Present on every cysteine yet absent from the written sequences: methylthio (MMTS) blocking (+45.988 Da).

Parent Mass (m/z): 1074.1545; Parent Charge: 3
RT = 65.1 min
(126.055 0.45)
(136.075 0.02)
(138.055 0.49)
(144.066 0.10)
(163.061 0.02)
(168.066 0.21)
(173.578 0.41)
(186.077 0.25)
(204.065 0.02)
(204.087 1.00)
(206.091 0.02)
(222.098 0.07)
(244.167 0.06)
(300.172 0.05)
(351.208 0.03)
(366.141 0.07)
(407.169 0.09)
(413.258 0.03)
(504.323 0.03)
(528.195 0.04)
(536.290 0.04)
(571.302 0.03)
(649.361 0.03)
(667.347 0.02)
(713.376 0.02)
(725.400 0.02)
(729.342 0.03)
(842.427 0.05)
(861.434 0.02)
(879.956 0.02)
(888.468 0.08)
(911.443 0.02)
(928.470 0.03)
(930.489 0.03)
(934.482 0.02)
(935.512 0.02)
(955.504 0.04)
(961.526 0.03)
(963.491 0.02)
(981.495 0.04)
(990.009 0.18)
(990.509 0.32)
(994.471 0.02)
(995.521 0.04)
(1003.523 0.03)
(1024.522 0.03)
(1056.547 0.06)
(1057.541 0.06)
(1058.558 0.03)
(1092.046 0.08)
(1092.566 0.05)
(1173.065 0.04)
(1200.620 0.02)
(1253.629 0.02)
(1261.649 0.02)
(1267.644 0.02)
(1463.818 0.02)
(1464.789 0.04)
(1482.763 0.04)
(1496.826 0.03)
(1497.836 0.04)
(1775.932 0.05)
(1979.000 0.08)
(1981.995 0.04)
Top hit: LWLYHELSAFNGTPK carrying about 1445 Da of N-glycan of unsettled composition - 0.90
Identified fragments:
  244.167 y2
  934.482 y9
  1200.620 y11
  300.172 b2
  413.258 b3
  713.376 b5
  842.427 b6
  955.504 b7
  1024.522 b8-H2O
  138.055 ox HexNAc fragment
  144.066 ox HexNAc fragment
  168.066 ox HexNAc-2H2O
  186.077 ox HexNAc-H2O
  204.087 ox HexNAc
  366.141 ox HexHexNAc
  528.195 ox Hex2HexNAc
  888.468 Y0 2+
  990.009 Y1 2+
  1775.932 Y0
  1979.000 Y1
  136.075 Imm-Y
  990.509 Y1 2+ isotope

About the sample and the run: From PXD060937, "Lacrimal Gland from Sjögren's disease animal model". Species sampled: Mus musculus. The protein sample was treated with trypsin for digestion. How were the spectra acquired? On Orbitrap Fusion ETD, using HCD.